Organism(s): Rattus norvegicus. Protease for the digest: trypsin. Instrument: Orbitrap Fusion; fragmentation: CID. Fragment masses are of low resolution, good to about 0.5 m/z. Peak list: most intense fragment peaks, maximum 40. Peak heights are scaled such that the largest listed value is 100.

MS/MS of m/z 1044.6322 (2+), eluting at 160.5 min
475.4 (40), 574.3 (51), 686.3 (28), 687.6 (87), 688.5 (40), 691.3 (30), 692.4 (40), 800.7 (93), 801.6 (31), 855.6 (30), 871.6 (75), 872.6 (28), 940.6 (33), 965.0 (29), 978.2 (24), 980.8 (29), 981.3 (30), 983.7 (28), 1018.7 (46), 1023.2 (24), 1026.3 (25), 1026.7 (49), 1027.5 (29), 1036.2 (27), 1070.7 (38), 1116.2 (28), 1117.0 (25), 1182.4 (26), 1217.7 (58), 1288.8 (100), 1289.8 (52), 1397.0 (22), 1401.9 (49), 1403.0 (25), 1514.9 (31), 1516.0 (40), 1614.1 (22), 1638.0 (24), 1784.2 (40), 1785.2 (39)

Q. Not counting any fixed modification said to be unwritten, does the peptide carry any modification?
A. Yes. The peptide carries the following: an iTRAQ 8-plex tag on the N-terminus and an iTRAQ 8-plex tag on K13.

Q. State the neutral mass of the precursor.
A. 2087.250 Da, the result of (m/z minus 1.00728) times 2.

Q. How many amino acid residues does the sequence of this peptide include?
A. A total of 13 residues.

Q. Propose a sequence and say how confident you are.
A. (+304.21)-GLVLIAFSQYLQK(+304.21), 99%

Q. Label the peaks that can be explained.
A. 475.4 -> b2, 574.3 -> b3, 687.6 -> b4, 688.5 -> b4 iso1, 692.4 -> y3, 800.7 -> b5, 801.6 -> b5 iso1, 855.6 -> y4, 871.6 -> b6, 872.6 -> b6 iso1, 983.7 -> y5, 1018.7 -> b7, 1070.7 -> y6, 1217.7 -> y7, 1288.8 -> y8, 1289.8 -> y8 iso1, 1397.0 -> b10, 1401.9 -> y9, 1403.0 -> y9 iso1, 1514.9 -> y10, 1614.1 -> y11, 1638.0 -> b12

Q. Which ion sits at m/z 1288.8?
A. Identity of m/z 1288.8: y8 - the last 8 residues (AFSQYLQK), charge 1+.